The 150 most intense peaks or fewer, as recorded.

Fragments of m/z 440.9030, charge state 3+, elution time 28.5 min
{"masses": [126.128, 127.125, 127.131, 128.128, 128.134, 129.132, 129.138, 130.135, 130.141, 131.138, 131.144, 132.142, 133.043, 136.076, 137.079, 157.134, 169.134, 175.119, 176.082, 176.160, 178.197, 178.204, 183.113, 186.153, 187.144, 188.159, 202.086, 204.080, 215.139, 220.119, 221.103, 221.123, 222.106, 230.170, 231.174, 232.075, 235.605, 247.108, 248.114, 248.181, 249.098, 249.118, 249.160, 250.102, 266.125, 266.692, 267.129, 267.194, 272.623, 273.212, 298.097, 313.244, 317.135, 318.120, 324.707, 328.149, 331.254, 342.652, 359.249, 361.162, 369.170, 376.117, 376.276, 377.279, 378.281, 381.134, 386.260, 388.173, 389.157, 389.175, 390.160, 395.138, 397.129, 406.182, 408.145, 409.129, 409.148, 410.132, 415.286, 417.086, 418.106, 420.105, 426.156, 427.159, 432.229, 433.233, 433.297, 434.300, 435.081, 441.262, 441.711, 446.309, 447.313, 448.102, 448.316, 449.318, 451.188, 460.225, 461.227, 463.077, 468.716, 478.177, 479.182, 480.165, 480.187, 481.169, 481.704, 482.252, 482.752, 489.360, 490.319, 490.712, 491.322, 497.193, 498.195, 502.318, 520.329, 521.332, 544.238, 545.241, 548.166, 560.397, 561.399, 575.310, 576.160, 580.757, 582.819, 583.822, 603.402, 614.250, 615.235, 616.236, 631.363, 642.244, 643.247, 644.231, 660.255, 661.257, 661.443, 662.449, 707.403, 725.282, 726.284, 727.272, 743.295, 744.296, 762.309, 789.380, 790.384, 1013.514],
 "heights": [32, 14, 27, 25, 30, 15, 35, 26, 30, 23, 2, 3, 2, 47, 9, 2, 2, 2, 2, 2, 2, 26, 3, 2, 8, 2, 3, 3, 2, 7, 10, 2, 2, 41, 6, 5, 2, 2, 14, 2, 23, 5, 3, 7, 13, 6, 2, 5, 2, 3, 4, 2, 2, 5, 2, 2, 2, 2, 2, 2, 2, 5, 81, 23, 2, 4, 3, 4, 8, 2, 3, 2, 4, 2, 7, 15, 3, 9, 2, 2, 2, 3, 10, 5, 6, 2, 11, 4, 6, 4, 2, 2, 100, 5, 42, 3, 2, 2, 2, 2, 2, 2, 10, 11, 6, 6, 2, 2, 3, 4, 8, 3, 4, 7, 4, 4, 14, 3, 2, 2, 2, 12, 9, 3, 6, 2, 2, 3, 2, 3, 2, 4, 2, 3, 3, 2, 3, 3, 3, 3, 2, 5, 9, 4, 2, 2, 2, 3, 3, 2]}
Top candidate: QHC[+57.0215]AYTIAK[+229.1629]
P(correct): 0.99
Could also be: -
Mods: carbamidomethylation on C3 and a TMT 6/10/11-plex tag on K9
Elemental formula: C55[13C]4H94N15[15N]O16S
Mass error: +1.0 ppm
Bonds covered: 7 of 8
Measured neutral mass: 1319.687 Da
Matched peaks:
376.276: y1 +K[+229.1629]
447.313: y2 +A
560.397: y3 +I
661.443: y4 +T
266.125: b2 +QH
426.156: b3 +C[+57.0215]
497.193: b4 +A
249.098: b4 2+
660.255: b5 +Y
359.249: y1-NH3
248.114: b2-H2O
408.145: b3-H2O
409.129: b3-NH3
479.182: b4-H2O
480.165: b4-NH3
642.244: b5-H2O
743.295: b6-H2O
187.144: int TI-CO
204.080: int C[+57.0215]A-CO
215.139: int TI
232.075: int C[+57.0215]A
298.097: int HC[+57.0215]
395.138: int C[+57.0215]AY
133.043: immonium C(cam)
136.076: immonium Y
230.170: whole tag
126.128: tag reporter
127.125: tag reporter
127.131: tag reporter
128.128: tag reporter
128.134: tag reporter
129.132: tag reporter
129.138: tag reporter
130.135: tag reporter
130.141: tag reporter
131.138: tag reporter
131.144: tag reporter
132.142: tag reporter iso1
137.079: immonium Y iso1
231.174: whole tag iso1
249.118: b2-H2O iso1
267.129: b2 iso1
377.279: y1 iso1
378.281: y1 iso2
409.148: b3-H2O iso1
410.132: b3-NH3 iso1
427.159: b3 iso1
448.316: y2 iso1
449.318: y2 iso2
480.187: b4-H2O iso1
481.169: b4-NH3 iso1
498.195: b4 iso1
561.399: y3 iso1
662.449: y4 iso1

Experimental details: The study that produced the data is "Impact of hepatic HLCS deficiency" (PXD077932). This one is from Mus musculus. Sample conditions: run type: fraction series; material: liver; genotype: Hlcs floxed; time: 24 h fasted; tmt mix: eGFP-injected control and iCre-injected Hlcs liver knockout; fraction: 19. Peptides were produced with trypsin as the protease. The mass spectrometer used was Orbitrap Fusion Lumos, with HCD as the fragmentation method.